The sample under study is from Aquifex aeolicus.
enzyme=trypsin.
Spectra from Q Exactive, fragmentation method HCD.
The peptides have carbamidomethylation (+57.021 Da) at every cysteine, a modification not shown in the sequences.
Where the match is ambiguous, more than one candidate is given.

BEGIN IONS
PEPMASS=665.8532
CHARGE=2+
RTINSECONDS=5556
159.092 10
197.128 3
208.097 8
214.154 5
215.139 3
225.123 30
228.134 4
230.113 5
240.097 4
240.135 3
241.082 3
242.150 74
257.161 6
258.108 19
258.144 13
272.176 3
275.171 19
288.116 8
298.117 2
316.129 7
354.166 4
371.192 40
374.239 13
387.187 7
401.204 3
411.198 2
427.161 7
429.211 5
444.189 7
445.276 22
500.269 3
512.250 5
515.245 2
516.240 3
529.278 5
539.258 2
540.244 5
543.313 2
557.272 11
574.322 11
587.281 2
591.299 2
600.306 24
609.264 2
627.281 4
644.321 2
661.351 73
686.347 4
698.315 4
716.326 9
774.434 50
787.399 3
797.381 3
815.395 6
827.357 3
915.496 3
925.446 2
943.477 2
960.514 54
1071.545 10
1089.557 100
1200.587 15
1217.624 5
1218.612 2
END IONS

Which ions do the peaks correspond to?
y2+ (275.171), y3+ (374.239), y4+ (445.276), y5+ (574.322), y6+ (661.351), y7+ (774.434), y8+ (960.514), y9+ (1089.557), y10+ (1217.624), b2+ (242.150), b3+ (371.192), b4+ (557.272), y2-H2O+ (257.161), y2-NH3+ (258.144), y6-NH3+ (644.321), y9-H2O+ (1071.545), y10-NH3+ (1200.587), y10-H2O++ (600.306), b2-NH3+ (225.123), b3-NH3+ (354.166), b4-H2O+ (539.258), b4-NH3+ (540.244), a2+ (214.154), a4+ (529.278), internal VQ (228.134), internal QE-CO (230.113), internal QE-H2O (240.097), internal QE (258.108), internal SEA (288.116), internal EW-H2O (298.117), internal EW (316.129), internal SEAV (387.187), internal ISEA (401.204), internal EWI (429.211), internal QEW (444.189), imm W (159.092)

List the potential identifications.
IQEWISEAVQK
Est. probability: 99%
Could also be: none

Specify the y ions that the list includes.
y2, y3, y4, y5, y6, y7, y8, y9 and y10.